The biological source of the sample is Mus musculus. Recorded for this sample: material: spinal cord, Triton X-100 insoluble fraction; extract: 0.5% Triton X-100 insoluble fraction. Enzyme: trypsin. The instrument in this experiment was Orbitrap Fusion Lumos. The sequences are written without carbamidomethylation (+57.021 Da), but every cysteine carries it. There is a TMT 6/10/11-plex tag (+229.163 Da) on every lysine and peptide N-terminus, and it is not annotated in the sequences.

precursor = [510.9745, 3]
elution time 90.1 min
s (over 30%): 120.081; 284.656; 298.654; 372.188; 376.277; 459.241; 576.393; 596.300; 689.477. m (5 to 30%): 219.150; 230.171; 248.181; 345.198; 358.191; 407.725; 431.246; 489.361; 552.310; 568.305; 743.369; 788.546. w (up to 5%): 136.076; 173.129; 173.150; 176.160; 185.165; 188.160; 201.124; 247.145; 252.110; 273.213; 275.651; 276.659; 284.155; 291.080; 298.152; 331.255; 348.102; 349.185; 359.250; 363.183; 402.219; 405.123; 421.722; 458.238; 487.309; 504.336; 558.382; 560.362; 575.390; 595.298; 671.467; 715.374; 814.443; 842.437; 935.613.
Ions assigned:
- 376.28: y1
- 489.36: y2
- 576.39: y3
- 689.48: y4
- 788.55: y5
- 935.61: y6
- 345.20: b1
- 402.22: b2
- 459.24: b3
- 596.30: b4
- 298.65: b4²⁺
- 743.37: b5
- 372.19: b5²⁺
- 842.44: b6
- 421.72: b6²⁺
- 359.25: y1-NH3
- 558.38: y3-H2O
- 671.47: y4-H2O
- 363.18: b5-H2O²⁺
- 431.25: a3
- 568.31: a4
- 715.37: a5
- 814.44: a6
- 173.13: int. IS-CO
- 201.12: int. IS
- 219.15: int. FV-CO
- 247.15: int. FV
- 252.11: int. GGH
- 120.08: immonium F
- 230.17: cleaved tag
Peptide matches: {"N(deam)GGHFVISIK": "confident"}
Modifications: deamidation on N1; Matched intensity: 79%; Bond coverage: 9 of 9; Protein's organism: Mus musculus; Residues whose order the peaks leave open: none